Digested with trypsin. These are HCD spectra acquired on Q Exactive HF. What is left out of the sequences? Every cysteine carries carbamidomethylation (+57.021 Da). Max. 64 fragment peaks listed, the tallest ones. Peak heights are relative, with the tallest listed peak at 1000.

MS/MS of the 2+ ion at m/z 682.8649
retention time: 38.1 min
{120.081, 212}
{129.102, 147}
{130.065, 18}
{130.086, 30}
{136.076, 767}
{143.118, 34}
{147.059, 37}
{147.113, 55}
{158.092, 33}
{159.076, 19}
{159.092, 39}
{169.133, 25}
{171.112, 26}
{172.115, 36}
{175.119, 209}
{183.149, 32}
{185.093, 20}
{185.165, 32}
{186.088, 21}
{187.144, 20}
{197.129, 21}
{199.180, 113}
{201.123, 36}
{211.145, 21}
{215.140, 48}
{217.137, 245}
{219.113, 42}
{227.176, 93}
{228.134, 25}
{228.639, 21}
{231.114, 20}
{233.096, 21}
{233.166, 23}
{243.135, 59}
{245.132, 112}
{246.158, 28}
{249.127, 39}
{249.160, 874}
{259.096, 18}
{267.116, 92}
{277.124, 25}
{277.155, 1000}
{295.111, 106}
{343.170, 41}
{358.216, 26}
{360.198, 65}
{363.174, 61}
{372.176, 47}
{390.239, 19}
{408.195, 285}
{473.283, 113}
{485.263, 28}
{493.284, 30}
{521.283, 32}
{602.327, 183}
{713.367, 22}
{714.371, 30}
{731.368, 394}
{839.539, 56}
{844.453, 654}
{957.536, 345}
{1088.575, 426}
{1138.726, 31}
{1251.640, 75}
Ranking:
1. IYMIIEEINAR: 99%
Mods: none
Chemical formula: C61H101N15O18S
Theoretical neutral mass: 1363.7170 Da
Error: -1.3 ppm
Intensity explained: 84%
Bond coverage: 10 of 10
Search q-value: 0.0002
Measured neutral mass: 1363.715 Da
Residues whose order the peaks leave open: none
Ions assigned: y1+ +R (175.119) | y2+ +A (246.158) | y3+ +N (360.198) | y4+ +I (473.283) | y5+ +E (602.327) | y6+ +E (731.368) | y7+ +I (844.453) | y8+ +I (957.536) | y9+ +M (1088.575) | y10+ +Y (1251.640) | b2+ +IY (277.155) | b3+ +M (408.195) | b4+ +I (521.283) | y1-NH3+ (158.092) | y3-NH3+ (343.170) | a2+ (249.160) | a4+ (493.284) | int(NA) (186.088) | int(II-CO) (199.180) | int(IE-CO) (215.140) | int(MI-CO) (217.137) | int(II) (227.176) | int(IN) (228.134) | int(IE) (243.135) | int(MI) (245.132) | int(YM-CO) (267.116) | int(YM) (295.111) | int(MII) (358.216) | int(IEE) (372.176) | int(IIEE) (485.263) | imm. Y (136.076)